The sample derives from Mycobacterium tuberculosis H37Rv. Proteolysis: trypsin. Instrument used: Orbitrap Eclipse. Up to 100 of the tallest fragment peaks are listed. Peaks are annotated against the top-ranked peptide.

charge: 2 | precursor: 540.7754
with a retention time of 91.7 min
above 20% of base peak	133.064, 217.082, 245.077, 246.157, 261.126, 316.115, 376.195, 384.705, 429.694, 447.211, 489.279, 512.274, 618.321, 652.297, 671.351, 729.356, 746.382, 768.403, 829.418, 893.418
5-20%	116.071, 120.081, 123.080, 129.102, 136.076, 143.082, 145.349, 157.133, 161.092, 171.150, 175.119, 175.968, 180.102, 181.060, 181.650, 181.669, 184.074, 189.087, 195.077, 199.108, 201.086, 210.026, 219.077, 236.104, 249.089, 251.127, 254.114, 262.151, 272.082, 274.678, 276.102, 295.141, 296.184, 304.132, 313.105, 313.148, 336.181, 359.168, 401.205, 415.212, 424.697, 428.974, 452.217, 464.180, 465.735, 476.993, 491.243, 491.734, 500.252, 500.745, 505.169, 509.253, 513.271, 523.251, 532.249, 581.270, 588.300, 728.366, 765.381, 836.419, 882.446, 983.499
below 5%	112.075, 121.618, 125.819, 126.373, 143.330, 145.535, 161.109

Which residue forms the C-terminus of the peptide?
R = arginine.

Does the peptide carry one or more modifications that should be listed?
No modifications to list.

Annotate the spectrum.
y1 at 175.119, b2 at 199.108, y2 at 246.157, b3-H2O at 295.141, b3 at 313.148, y7++ at 336.181, y8-NH3++ at 376.195, y8++ at 384.705, y7 at 671.351, y8 at 768.403, y9 at 882.446, y10 at 983.499

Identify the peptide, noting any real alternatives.
PTNPPAAADAR
Assignment confidence: 99%

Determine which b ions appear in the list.
b2 and b3.